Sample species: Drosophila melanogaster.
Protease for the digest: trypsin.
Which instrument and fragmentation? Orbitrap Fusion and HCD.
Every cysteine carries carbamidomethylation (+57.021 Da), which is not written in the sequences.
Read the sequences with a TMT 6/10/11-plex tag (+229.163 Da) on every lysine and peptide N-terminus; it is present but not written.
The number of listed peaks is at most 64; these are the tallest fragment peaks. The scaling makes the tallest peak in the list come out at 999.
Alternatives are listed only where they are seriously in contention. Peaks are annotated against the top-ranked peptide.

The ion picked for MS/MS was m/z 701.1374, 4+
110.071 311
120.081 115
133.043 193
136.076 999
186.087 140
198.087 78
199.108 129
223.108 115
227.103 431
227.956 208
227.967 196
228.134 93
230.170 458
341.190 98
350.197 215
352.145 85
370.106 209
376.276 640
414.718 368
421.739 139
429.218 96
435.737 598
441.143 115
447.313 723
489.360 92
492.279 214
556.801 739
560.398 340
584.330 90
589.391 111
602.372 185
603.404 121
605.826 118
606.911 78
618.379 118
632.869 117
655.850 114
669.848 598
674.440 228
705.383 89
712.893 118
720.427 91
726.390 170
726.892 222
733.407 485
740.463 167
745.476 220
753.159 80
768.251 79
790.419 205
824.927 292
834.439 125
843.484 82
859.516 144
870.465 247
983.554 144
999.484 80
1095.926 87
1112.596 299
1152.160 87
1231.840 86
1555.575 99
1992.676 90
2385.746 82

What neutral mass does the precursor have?
In daltons, 2800.520, from (m/z − 1.00728) × 4.

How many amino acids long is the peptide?
Number of residues: 21.

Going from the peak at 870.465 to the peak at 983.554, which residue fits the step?
The gap amounts to 113.089; the matching residue is leucine or isoleucine (L/I) at residue mass 113.084.

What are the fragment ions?
110.07 imm H | 120.08 imm F | 136.08 imm Y | 186.09 int(NA) | 199.11 int(EP-28) | 227.10 int(EP) | 228.13 int(IN) | 230.17 cleaved tag | 376.28 y1 | 435.74 b6^2 | 447.31 y2 | 492.28 b7^2 | 556.80 b8^2 | 560.40 y3 | 618.38 b4 | 669.85 b10^2 | 674.44 y4 | 726.39 b11^2 | 726.89 b11^2 M+1 | 733.41 b5 | 745.48 y5 | 790.42 b12^2 | 824.93 b13-18^2 | 859.52 y6 | 870.47 b6 | 983.55 b7 | 1112.60 b8

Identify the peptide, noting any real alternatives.
1. FAGIDHIEPEIQSYINANLAK, 0.99

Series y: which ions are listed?
y1, y2, y3, y4, y5 and y6.

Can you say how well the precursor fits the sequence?
Theory gives m/z 701.1364; the error is then +1.4 ppm.

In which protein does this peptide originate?
Ferritin light chain (Fer2LCH, Q9VA83), residues 48 to 68.